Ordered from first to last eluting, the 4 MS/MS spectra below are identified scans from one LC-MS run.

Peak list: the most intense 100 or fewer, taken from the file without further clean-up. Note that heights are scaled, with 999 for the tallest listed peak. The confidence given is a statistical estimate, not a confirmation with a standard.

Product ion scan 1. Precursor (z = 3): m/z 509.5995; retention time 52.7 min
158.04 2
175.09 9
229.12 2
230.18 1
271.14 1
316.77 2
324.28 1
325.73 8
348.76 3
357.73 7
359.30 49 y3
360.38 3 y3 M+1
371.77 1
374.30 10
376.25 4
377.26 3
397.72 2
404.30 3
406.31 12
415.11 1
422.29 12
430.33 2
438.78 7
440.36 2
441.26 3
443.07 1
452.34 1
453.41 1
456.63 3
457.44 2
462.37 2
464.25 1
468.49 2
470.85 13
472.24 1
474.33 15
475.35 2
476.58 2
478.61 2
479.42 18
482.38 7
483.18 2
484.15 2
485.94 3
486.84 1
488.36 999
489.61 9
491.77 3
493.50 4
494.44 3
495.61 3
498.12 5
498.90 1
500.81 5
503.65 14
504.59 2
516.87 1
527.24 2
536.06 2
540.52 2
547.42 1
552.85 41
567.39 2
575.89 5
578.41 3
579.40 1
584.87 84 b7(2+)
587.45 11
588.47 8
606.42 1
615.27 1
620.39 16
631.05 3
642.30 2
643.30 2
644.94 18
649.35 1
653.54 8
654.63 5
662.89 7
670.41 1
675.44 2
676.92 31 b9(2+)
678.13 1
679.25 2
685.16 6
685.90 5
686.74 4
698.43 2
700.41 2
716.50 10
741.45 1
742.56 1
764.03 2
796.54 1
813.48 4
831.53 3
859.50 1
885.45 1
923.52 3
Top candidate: (+229.16)-M(+15.99)YRDELDALR
Certainty: highly likely, 90%
Competing matches: nothing close
Formula: C62[13C]4H108N17[15N]O21S
Error: +0.3 ppm
Protein: Girdin (CCDC88A, Q3V6T2)
Residues: 307-316
Measured neutral mass: 1525.777 Da

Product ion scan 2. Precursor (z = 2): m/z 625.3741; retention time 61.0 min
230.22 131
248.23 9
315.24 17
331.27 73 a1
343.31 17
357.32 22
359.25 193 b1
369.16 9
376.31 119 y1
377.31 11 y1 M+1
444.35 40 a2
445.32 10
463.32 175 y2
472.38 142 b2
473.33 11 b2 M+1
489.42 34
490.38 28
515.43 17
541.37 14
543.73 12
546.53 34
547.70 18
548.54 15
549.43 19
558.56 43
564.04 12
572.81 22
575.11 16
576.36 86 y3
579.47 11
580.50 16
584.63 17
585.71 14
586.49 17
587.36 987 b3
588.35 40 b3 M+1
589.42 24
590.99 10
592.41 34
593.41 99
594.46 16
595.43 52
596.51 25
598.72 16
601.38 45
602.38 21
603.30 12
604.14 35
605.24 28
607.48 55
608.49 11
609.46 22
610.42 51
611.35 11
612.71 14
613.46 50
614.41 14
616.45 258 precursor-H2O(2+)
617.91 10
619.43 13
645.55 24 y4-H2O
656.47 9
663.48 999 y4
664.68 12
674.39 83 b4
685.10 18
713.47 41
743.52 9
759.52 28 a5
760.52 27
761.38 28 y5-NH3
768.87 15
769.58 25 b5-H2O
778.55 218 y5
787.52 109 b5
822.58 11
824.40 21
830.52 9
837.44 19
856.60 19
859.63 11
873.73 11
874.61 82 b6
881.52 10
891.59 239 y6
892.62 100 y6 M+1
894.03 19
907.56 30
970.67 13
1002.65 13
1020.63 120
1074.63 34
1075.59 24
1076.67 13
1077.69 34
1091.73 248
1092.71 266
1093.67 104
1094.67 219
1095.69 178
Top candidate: (+229.16)-ELDSLSK(+229.16)
Certainty: almost certain, 99%
Competing matches: nothing close
Formula: C49[13C]8H98N10[15N]2O18
Error: +0.4 ppm
Protein: Histone-lysine N-methyltransferase SETD2 (SETD2, Q9BYW2)
Residues: 651-657
Measured neutral mass: 1248.734 Da

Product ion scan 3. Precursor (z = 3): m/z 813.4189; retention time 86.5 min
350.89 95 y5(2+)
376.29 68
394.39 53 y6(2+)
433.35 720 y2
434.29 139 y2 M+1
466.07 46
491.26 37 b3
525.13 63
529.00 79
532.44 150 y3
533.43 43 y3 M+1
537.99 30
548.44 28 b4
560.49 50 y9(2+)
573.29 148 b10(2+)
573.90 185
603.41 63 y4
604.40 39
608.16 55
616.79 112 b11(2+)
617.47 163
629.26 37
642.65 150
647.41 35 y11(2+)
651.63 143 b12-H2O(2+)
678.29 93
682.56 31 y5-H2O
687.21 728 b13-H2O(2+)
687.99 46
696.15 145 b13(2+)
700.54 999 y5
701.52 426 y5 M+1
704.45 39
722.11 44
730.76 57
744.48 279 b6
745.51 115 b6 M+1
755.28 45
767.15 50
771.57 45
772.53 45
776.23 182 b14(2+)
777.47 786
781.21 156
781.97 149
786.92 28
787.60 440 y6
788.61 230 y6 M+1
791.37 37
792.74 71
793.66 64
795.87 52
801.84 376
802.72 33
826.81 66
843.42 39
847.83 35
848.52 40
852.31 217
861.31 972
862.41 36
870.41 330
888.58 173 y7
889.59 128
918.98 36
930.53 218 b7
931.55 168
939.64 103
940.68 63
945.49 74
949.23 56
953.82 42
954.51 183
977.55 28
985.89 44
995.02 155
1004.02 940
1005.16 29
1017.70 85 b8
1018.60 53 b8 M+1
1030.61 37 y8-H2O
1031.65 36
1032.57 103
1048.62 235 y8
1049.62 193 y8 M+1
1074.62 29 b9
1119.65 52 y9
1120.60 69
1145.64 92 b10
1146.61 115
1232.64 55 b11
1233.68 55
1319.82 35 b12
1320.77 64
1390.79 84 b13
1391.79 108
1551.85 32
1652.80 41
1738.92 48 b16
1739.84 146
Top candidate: (+229.16)-SSSGPVWSGASSAC(+57.02)TSPAVGK(+229.16)
Certainty: almost certain, 99%
Competing matches: nothing close
Formula: C98[13C]8H170N26[15N]2O35S
Error: +1.5 ppm
Protein: G2 and S phase-expressed protein 1 (GTSE1, Q9NYZ3)
Residues: 330-350
Measured neutral mass: 2437.235 Da

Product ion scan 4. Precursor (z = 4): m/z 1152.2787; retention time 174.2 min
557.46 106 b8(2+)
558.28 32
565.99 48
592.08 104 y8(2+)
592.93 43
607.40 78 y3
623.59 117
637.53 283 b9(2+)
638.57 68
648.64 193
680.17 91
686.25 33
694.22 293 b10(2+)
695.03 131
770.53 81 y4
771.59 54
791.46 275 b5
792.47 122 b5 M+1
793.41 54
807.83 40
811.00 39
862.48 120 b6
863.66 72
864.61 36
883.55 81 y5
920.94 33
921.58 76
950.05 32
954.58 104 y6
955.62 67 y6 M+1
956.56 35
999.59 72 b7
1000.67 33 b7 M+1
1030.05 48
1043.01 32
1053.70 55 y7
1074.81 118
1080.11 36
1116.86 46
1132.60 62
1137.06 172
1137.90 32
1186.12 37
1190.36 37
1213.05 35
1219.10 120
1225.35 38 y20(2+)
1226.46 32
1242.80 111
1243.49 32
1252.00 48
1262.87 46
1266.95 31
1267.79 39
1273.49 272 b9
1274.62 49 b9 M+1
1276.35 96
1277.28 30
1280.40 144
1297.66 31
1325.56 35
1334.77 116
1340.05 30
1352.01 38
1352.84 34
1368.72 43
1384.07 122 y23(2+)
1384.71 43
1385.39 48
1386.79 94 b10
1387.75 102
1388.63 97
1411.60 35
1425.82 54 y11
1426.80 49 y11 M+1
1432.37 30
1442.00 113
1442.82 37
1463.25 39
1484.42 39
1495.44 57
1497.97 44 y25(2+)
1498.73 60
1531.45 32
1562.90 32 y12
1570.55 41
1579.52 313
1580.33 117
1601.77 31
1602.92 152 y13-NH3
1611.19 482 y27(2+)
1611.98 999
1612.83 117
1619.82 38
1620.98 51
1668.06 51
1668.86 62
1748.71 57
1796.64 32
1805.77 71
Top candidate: (+229.16)-VSMEDAHNC(+57.02)IPELDSETAM(+15.99)FSVYDGHGGEEVALYC(+57.02)AK(+229.16)
Certainty: almost certain, 99%
Competing matches: nothing close
Formula: C191[13C]8H303N47[15N]2O68S4
Error: +0.2 ppm
Protein: Protein phosphatase 1G (PPM1G, O15355)
Residues: 37-73
Measured neutral mass: 4605.086 Da

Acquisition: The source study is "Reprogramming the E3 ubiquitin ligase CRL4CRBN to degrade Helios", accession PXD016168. The sample originates from Homo sapiens. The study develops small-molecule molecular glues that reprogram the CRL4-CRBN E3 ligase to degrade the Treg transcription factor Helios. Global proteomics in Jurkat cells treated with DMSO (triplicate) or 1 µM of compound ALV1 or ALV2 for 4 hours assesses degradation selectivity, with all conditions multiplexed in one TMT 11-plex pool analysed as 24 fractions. Recorded for this sample: run type: fraction series; strain: Jurkat; material: cells; health: T-cell acute lymphoblastic leukemia cell line; time: 4 hours; tmt channels: vehicle (DMSO) x3, ALV1 1 µM, ALV2 1 µM; fraction: 21. The peptides result from digestion with trypsin. Spectra from Orbitrap Fusion Lumos, fragmentation method CID. Fragment masses are of low resolution, good to about 0.5 m/z.